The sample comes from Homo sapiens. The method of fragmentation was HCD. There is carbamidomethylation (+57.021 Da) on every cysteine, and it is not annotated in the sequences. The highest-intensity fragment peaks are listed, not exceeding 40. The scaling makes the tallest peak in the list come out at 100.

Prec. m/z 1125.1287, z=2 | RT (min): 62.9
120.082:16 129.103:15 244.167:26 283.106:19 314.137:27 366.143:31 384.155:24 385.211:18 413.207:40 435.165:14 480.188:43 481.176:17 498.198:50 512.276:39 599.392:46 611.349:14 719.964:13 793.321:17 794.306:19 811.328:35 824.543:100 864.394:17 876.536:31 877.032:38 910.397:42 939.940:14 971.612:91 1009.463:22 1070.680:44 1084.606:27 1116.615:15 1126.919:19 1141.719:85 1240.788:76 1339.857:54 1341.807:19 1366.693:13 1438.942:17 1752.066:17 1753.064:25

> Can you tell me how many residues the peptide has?
A total of 21 residues.

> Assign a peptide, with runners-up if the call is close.
[Gln->pyro-Glu]-QGNTNPTDVVVAVFPKPLITR
Estimated probability: 99%

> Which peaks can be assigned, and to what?
ion	m/z
y5	599.39
y7 +PK	824.54
y8 +F	971.61
y9 +V	1070.68
y10 +A	1141.72
y11 +V	1240.79
y12 +V	1339.86
y13++ +V	719.96
y16 +PTD	1752.07
y16++	876.54
b3 +[Gln->pyro-Glu]-QGN	283.11
b4 +T	384.16
b5 +N	498.20
b8 +PTD	811.33
b9 +V	910.40
b10 +V	1009.46
b4-H2O	366.14
b5-H2O	480.19
b5-NH3	481.18
b8-H2O	793.32
b8-NH3	794.31
p-NH3++	1116.62
internal PTD	314.14
internal PTDV	413.21
internal PTDVV	512.28
internal PTDVVV	611.35
immonium F	120.08
y16++ M+1	877.03
y16 M+1	1753.06

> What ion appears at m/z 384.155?
m/z 384.155 is due to b4, that is, the first 4 residues (QGNT), charge 1+.

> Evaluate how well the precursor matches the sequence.
The mass error is +9.5 ppm, as the calculated m/z is 1125.1181.